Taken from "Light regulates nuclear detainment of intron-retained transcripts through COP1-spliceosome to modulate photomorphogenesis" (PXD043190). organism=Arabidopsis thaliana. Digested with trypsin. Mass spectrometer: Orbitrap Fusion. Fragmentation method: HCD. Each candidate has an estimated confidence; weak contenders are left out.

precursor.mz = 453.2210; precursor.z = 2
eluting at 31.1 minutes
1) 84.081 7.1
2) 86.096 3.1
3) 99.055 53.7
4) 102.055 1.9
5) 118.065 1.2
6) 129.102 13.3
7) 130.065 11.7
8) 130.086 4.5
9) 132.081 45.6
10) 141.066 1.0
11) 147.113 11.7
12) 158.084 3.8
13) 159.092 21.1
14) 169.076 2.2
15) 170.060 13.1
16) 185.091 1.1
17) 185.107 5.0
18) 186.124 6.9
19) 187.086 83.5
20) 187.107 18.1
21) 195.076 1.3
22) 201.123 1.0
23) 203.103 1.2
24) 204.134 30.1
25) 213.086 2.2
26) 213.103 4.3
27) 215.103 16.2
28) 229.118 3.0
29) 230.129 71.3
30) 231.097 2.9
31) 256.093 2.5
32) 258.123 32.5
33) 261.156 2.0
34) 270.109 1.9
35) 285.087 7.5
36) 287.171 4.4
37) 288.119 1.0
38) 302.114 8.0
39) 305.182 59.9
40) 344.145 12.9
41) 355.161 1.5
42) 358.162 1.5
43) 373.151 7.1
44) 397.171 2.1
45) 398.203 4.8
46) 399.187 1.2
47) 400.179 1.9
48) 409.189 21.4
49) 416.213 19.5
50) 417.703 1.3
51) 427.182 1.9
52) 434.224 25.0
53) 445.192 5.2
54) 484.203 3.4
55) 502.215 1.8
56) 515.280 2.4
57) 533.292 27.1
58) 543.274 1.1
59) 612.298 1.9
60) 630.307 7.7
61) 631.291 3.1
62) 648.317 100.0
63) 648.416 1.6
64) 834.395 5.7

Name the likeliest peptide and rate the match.
AWDVETGK
Confidence: confident, 99%
Alternatives: none in contention

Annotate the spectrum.
* 84.081 = Imm-K-17
* 102.055 = Imm-E
* 129.102 = y(1)-18
* 130.086 = y(1)-17
* 147.113 = y(1)
* 159.092 = Imm-W
* 186.124 = y(2)-18
* 187.107 = y(2)-17
* 201.123 = internal-VE-28
* 203.103 = internal-ET-28
* 204.134 = y(2)
* 213.086 = internal-ET-18
* 215.103 = internal-DV
* 229.118 = internal-VE
* 230.129 = a(2)
* 231.097 = internal-ET
* 258.123 = b(2)
* 270.109 = internal-ETG-18
* 287.171 = y(3)-18
* 288.119 = internal-ETG
* 302.114 = internal-WD
* 305.182 = y(3)
* 344.145 = internal-DVE
* 373.151 = b(3)
* 409.189 = y(7)-17(2+)
* 416.213 = y(4)-18
* 417.703 = y(7)(2+)
* 434.224 = y(4)
* 445.192 = internal-DVET
* 515.280 = y(5)-18
* 533.292 = y(5)
* 630.307 = y(6)-18
* 631.291 = y(6)-17
* 648.317 = y(6)
* 834.395 = y(7)

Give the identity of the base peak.
The ion at m/z 648.317 is y(6), corresponding to the last 6 residues (DVETGK), charge 1+.

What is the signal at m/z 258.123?
That's b(2) at m/z 258.123, in other words the first 2 residues (AW), charge 1+.

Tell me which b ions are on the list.
b2 and b3.